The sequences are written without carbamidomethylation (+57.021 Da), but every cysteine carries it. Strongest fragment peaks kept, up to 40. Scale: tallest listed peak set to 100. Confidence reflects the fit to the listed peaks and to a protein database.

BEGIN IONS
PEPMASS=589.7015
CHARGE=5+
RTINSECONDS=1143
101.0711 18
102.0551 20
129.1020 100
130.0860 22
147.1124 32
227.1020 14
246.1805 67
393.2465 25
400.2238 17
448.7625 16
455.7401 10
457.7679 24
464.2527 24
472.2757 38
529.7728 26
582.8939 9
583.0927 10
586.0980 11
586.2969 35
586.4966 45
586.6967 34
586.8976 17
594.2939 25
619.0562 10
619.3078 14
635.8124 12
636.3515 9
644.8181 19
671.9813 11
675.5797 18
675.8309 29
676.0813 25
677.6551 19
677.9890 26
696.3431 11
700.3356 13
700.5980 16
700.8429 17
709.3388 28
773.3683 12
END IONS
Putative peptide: KRKQEEQMETEQQNKDEGKKPEVK
Probability correct: 0.99
Modifications: none
Molecular formula: C121H206N38O45S
Share of listed intensity explained: 84%
Backbone bonds with an ion: 13 of 23
From protein: PC4 and SFRS1-interacting protein (PSIP1, O75475)
Taxon: Homo sapiens
Neutral mass: 2943.471 Da
Order taken from the database: K1-E6, N14-D16, G18-K20, P21-E22
Ions assigned: 147.1124 y1, 246.1805 y2, 472.2757 y4, 393.2465 y7(2+), 457.7679 y8(2+), 636.3515 y11(2+), 400.2238 b6(2+), 464.2527 b7(2+), 529.7728 b8(2+), 594.2939 b9(2+), 644.8181 b10(2+), 709.3388 b11(2+), 773.3683 b12(2+), 677.6551 b16(3+), 129.1020 y1-H2O, 130.0860 y1-NH3, 448.7625 y8-H2O(2+), 455.7401 b7-NH3(2+), 635.8124 b10-H2O(2+), 700.3356 b11-H2O(2+), 586.0980 p-H2O(5+), 586.2969 p-NH3(5+), 227.1020 int(PE), 101.0711 imm Q, 102.0551 imm E, 586.4966 p-NH3(5+)+i, 586.6967 p-NH3(5+)+2i, 586.8976 p-NH3(5+)+3i, 677.9890 b16(3+)+i, 700.8429 b11-H2O(2+)+i

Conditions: The sample material stems from Homo sapiens. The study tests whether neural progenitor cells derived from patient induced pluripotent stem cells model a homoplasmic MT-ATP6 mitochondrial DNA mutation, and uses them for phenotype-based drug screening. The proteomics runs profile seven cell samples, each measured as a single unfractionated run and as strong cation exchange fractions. The sample was digested using trypsin. Fragmented using HCD.